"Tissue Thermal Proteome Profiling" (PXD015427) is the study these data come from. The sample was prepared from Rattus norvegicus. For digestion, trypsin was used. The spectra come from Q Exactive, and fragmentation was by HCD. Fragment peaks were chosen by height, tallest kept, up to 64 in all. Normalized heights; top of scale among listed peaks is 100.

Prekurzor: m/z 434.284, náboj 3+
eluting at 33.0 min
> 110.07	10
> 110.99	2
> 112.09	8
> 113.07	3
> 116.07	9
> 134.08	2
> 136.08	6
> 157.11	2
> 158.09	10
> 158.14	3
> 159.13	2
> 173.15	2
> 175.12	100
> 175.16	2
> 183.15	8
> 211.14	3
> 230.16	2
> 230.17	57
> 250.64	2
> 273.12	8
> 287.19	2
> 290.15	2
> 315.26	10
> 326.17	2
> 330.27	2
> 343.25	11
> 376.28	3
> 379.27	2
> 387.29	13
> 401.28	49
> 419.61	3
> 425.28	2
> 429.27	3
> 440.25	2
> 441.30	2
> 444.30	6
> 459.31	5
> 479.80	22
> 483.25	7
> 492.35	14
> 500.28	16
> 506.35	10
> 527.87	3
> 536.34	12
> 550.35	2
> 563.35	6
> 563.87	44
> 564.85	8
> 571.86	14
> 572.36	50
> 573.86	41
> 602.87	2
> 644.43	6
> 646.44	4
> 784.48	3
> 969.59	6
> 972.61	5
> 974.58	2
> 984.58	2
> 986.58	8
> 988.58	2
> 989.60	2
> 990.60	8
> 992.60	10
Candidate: [TMT6plex]-ITK[TMT6plex]PLDR, probability 0.98
Modified residues: a TMT 6/10/11-plex tag on the N-terminus and a TMT 6/10/11-plex tag on K3
Molecular formula: C53[13C]8H107N13[15N]2O15
Monoisotopic mass: 1299.8280 Da
Intensity explained: 58%
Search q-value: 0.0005
Protein match: Collagen alpha-1(XI) chain (Col11a1, P20909)
Position in protein: 185-191
Measured neutral mass: 1299.830 Da
Fragment matches:
175.12,y1
290.15,y2
500.28,y4
250.64,y4++
429.27,y5++
479.80,y6++
343.25,b1
444.30,b2
401.28,b3++
506.35,b5++
563.87,b6++
157.11,y1-H2O
158.09,y1-NH3
273.12,y2-NH3
483.25,y4-NH3
315.26,a1
183.15,internal PL-CO
211.14,internal PL
326.17,internal PLD
441.30,internal TK[TMT6plex]-H2O
459.31,internal TK[TMT6plex]
112.09,imm. R-NH3
230.17,tag ion